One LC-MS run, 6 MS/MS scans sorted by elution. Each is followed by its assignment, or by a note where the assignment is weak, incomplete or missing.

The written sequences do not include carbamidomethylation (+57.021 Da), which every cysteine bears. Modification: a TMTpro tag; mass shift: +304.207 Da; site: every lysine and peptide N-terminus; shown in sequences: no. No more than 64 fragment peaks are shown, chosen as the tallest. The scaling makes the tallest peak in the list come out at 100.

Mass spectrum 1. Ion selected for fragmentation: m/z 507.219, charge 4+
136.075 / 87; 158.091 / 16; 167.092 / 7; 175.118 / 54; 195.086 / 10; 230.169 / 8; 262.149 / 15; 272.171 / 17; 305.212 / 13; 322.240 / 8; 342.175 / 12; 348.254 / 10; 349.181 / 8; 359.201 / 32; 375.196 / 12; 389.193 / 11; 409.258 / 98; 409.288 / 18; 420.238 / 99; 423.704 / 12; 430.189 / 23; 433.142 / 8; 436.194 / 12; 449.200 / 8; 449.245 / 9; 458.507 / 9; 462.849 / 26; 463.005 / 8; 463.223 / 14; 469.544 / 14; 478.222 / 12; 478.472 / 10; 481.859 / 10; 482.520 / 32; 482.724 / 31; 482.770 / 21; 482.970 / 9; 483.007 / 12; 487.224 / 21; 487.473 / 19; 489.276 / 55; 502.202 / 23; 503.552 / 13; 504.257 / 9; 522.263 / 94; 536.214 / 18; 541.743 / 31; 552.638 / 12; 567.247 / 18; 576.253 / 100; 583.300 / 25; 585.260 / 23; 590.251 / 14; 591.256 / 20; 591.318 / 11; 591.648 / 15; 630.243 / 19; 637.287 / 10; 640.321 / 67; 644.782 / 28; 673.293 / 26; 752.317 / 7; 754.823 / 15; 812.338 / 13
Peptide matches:
  DYGHS(ph)SSRDDYPSR: highly likely
Peak labels: 175.12 y1, 262.15 y2, 359.20 y3, 522.26 y4, 637.29 y5, 752.32 y6, 541.74 y9^2, 462.85 y11^3, 481.86 y12^3, 536.21 y13^3, 420.24 b1, 583.30 b2, 640.32 b3, 389.19 b4^2, 502.20 b10^3, 158.09 y1-17, 342.18 y3-17, 504.26 y4-18, 576.25 y10-98^2, 644.78 y11-98^2, 673.29 y12-98^2, 754.82 y13-98^2, 423.70 b5-98^2, 482.72 precursor-98^4, 167.09 internal GH-28, 195.09 internal GH, 136.08 immonium Y, 305.21 cleaved tag, 482.97 precursor-98^4 iso1

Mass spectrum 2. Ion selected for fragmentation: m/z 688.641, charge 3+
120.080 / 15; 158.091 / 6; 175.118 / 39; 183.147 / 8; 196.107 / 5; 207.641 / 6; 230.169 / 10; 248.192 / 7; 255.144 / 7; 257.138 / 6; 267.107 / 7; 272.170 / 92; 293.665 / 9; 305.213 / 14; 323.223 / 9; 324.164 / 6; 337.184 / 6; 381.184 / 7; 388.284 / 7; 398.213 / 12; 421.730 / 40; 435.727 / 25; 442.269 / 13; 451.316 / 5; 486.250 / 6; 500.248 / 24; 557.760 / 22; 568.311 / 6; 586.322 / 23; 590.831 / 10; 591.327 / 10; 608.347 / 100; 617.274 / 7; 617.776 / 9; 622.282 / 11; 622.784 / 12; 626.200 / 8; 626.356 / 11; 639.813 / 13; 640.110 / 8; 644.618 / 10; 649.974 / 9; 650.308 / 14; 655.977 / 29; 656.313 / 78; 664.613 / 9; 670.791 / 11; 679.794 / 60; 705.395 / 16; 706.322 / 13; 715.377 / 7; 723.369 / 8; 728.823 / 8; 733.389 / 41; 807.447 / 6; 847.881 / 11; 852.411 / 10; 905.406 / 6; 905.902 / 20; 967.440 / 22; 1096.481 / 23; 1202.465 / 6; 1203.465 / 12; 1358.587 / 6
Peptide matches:
  HGSFHEDEDPIGS(ph)PR: almost certain
Peak labels: 175.12 y1, 272.17 y2, 706.32 y6, 442.27 b1, 586.32 b3, 293.67 b3^2, 733.39 b4, 435.73 b5^2, 500.25 b6^2, 557.76 b7^2, 622.28 b8^2, 1358.59 b9, 679.79 b9^2, 158.09 y1-17, 255.14 y2-17, 398.21 y4-98, 608.35 y6-98, 723.37 y7-98, 852.41 y8-98, 967.44 y9-98, 1096.48 y10-98, 617.27 y11-98^2, 568.31 b3-18, 715.38 b4-18, 670.79 b9-18^2, 847.88 b13-98^2, 705.40 a4, 655.98 precursor-98^3, 267.11 internal HE, 120.08 immonium F, 305.21 cleaved tag, 617.78 y11-98^2 iso1, 622.78 b8^2 iso1

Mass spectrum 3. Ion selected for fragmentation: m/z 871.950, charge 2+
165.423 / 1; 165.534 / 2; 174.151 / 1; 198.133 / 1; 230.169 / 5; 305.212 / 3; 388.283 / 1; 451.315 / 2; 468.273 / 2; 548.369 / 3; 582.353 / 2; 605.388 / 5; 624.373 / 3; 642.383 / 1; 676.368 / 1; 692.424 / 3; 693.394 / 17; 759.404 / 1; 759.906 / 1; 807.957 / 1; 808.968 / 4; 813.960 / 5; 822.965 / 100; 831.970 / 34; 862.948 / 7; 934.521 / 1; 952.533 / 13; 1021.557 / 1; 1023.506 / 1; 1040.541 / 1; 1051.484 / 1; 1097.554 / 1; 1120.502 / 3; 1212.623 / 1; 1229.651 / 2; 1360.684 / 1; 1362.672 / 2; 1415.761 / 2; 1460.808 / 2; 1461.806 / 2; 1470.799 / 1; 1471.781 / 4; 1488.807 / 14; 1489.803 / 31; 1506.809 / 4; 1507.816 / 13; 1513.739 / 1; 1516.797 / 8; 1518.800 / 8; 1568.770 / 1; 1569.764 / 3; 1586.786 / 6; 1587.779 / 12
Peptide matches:
  YRS(ph)PYSGPK: almost certain
Peak labels: 451.32 y1, 548.37 y2, 605.39 y3, 692.42 y4, 952.53 y6, 468.27 b1, 624.37 b2, 1051.48 b5, 934.52 y6-18, 1021.56 y7-98, 693.39 b3-98, 1040.54 b6-98, 1120.50 b6-18, 1097.55 b7-98, 822.97 precursor-98^2, 862.95 precursor-18^2, 305.21 cleaved tag

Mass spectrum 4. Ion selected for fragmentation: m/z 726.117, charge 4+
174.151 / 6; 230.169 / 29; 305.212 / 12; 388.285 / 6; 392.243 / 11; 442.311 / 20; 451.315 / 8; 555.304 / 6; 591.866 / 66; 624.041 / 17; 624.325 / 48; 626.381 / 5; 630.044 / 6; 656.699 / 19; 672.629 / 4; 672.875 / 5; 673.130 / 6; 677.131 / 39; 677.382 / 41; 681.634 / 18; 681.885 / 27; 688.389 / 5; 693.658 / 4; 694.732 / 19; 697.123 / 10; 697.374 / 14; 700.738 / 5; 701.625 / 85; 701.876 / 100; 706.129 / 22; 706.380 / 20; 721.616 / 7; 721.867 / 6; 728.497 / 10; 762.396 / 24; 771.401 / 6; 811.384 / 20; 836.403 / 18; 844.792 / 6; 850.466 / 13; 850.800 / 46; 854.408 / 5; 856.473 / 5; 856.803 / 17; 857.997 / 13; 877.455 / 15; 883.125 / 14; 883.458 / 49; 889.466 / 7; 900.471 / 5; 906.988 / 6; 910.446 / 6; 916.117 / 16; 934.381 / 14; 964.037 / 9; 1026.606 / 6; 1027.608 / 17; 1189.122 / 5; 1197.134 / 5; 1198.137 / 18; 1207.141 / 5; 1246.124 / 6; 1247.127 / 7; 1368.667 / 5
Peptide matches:
  SYS(ph)PDGKES(ph)PSDKK: almost certain
Peak labels: 451.32 y1, 442.31 y2^2, 591.87 y5^2, 656.70 y9^3, 392.24 b1, 555.30 b2, 934.38 b5, 626.38 y6-98^2, 624.33 b3-98, 836.40 b5-98, 811.38 b9-98^2, 701.63 precursor-98^4, 721.62 precursor-18^4, 721.87 precursor-17^4, 305.21 cleaved tag, 701.88 precursor-98^4 iso1

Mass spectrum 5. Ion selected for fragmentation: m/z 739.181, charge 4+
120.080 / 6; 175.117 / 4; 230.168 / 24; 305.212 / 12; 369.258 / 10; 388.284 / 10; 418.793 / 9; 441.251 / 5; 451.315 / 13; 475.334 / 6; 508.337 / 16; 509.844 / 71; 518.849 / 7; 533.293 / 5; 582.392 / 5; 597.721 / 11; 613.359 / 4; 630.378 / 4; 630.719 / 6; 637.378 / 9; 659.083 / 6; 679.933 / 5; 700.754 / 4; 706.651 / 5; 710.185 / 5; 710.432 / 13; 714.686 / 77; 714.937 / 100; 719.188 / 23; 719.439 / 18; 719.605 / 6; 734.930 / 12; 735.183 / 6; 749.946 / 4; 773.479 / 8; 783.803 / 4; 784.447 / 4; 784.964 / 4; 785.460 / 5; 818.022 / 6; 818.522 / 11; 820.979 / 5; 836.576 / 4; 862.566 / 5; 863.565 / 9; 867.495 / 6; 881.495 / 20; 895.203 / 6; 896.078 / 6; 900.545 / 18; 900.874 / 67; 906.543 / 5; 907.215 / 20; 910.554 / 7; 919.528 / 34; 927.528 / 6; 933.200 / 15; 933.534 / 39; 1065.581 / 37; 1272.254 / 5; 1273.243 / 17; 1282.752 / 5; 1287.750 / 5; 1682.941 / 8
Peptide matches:
  KVLS(ph)PTAAKPSPFEGK: almost certain
Peak labels: 451.32 y1, 508.34 y2, 637.38 y3, 784.45 y4, 881.50 y5, 441.25 y5^2, 1065.58 y7, 533.29 y7^2, 784.96 y9^2, 919.53 y12^2, 613.36 y12^3, 369.26 b1^2, 836.58 b2, 418.79 b2^2, 475.33 b3^2, 630.38 b9^3, 509.84 b4-98^2, 679.93 b8-98^2, 896.08 b9-98^2, 714.69 precursor-98^4, 734.93 precursor-17^4, 773.48 internal PTAAK, 120.08 immonium F, 305.21 cleaved tag, 714.94 precursor-98^4 iso1, 735.18 precursor-17^4 iso1, 785.46 y9^2 iso1

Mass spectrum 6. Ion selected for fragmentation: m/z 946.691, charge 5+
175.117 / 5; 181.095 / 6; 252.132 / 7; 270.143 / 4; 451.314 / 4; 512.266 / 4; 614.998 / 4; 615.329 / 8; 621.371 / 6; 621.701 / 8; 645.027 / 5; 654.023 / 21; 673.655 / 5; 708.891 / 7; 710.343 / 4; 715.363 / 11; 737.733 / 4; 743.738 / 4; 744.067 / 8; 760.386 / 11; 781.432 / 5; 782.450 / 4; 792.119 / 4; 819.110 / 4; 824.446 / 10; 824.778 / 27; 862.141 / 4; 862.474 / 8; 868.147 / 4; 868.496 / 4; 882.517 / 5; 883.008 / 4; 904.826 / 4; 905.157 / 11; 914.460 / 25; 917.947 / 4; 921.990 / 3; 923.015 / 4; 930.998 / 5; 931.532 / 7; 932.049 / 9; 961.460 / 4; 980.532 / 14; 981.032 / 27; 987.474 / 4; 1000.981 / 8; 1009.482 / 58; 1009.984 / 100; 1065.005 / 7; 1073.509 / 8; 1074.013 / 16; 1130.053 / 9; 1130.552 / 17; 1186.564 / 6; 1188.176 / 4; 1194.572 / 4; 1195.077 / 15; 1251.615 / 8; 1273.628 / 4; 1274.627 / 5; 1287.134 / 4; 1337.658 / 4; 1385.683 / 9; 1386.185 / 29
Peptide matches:
  SRSSVKT(ph)PETVVPTALELQPSTSTDRPVTSEPTSQATR: less likely
  S(ph)RSSVKTPETVVPTALELQPSTSTDRPVTSEPTSQATR: less likely
  SRSS(ph)VKTPETVVPTALELQPSTSTDRPVTSEPTSQATR: less likely
  SRS(ph)SVKTPETVVPTALELQPSTSTDRPVTSEPTSQATR: less likely
Peak labels (first sequence): 175.12 y1, 760.39 y7, 1273.63 y12, 715.36 y13^2, 1009.48 y19^2, 1073.51 y20^2, 1130.05 y21^2, 1194.57 y22^2, 1385.68 y26^2, 931.00 b11^2, 980.53 b12^2, 654.02 b12^3, 743.74 b15^3, 781.43 b16^3, 824.45 b17^3, 862.14 b18^3, 904.83 b19^3, 1065.01 y20-17^2, 708.89 b7-18^2, 921.99 b11-18^2, 252.13 internal PTA-18, 270.14 internal PTA, 512.27 internal PTALE, 744.07 b15^3 iso1, 824.78 b17^3 iso1, 862.47 b18^3 iso1, 905.16 b19^3 iso1, 981.03 b12^2 iso1, 1009.98 y19^2 iso1, 1074.01 y20^2 iso1, 1130.55 y21^2 iso1, 1274.63 y12 iso1

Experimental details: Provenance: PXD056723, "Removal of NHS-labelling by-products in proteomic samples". Species in the dataset: Homo sapiens and Bos taurus. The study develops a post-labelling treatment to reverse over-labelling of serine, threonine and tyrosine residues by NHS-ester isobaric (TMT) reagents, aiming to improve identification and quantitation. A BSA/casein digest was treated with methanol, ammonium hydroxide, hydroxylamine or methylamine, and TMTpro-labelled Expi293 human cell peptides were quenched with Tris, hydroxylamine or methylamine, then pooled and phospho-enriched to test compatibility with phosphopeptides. Conditions of this sample: strain: Expi293; material: cell line tryptic peptides; treatment: pooled quench conditions; extract: phosphopeptide enriched (Zr IMAC); pooled channels: Tris, hydroxylamine, methylamine quench. Enzyme: trypsin. The measurements used Orbitrap Ascend as the mass spectrometer and HCD for fragmentation.